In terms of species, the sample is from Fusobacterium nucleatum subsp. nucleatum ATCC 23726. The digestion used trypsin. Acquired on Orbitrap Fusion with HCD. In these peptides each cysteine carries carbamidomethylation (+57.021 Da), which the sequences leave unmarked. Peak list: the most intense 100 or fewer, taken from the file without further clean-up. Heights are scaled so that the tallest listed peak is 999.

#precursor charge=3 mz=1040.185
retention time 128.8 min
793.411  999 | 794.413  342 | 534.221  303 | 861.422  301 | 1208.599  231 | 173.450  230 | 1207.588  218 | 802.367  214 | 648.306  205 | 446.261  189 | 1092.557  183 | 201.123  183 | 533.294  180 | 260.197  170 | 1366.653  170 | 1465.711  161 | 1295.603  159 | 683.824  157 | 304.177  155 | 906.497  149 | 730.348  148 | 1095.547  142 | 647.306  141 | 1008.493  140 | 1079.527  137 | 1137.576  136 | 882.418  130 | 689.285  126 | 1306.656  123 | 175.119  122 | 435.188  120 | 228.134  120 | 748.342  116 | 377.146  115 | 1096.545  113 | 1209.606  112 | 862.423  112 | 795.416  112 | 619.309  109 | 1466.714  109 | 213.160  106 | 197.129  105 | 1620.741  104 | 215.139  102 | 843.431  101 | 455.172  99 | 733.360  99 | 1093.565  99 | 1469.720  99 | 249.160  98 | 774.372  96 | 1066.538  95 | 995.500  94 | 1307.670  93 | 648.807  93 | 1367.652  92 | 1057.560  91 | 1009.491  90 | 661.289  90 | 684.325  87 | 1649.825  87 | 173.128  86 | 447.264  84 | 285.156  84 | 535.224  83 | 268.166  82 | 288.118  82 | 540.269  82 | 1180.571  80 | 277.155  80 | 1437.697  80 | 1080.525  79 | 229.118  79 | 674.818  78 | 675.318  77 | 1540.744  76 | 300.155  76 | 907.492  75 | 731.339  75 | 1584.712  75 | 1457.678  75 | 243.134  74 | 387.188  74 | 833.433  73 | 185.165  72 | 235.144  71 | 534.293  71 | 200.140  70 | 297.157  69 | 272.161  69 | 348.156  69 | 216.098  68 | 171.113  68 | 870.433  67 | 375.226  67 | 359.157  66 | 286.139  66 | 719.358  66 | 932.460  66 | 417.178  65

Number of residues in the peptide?
Length: 28 residues.

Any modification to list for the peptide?
Yes, deamidation on N18.

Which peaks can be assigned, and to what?
* 260.197 = y2 +LK
* 375.226 = y3 +D
* 446.261 = y4 +A
* 533.294 = y5 +S
* 793.411 = y7 +PY
* 906.497 = y8 +I
* 1092.557 = y10 +GE
* 1207.588 = y11 +N(deam)
* 1306.656 = y12 +V
* 1469.720 = y13 +Y
* 1540.744 = y14 +A
* 748.342 = b6
* 861.422 = b7 +I
* 1008.493 = b8 +F
* 1079.527 = b9 +A
* 540.269 = b9^2
* 1180.571 = b10 +T
* 1295.603 = b11 +D
* 648.306 = b11^2
* 1366.653 = b12 +A
* 683.824 = b12^2
* 1465.711 = b13 +V
* 733.360 = b13^2
* 1649.825 = b15 +IA
* 674.818 = b12-H2O^2
* 833.433 = a7
* 286.139 = internal DAV
* 288.118 = internal ATD
* 300.155 = internal GEI
* 348.156 = internal PYS
* 359.157 = internal ATDA
* 387.188 = internal TDAV
* 435.188 = internal FATD
* 447.264 = internal VIAY
* 534.221 = internal PYSAD
* 647.306 = internal PYSADL
* 534.293 = y5+i
* 535.224 = internal PYSAD+i
* 648.807 = b11^2+i
* 675.318 = b12-H2O^2+i
* 684.325 = b12^2+i
* 794.413 = y7+i
* 795.416 = y7+2i
* 862.423 = b7+i
* 1009.491 = b8+i
* 1080.525 = b9+i
* 1093.565 = y10+i
* 1208.599 = y11+i
* 1209.606 = y11+2i
* 1307.670 = y12+i
* 1367.652 = b12+i
* 1466.714 = b13+i

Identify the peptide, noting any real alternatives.
FNRDTNIFATDAVIAYVN(deam)GEIPYSADLK 0.99

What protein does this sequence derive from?
MORN repeat protein (HMPREF0397_1393, D5RDV8), residues 123 to 150.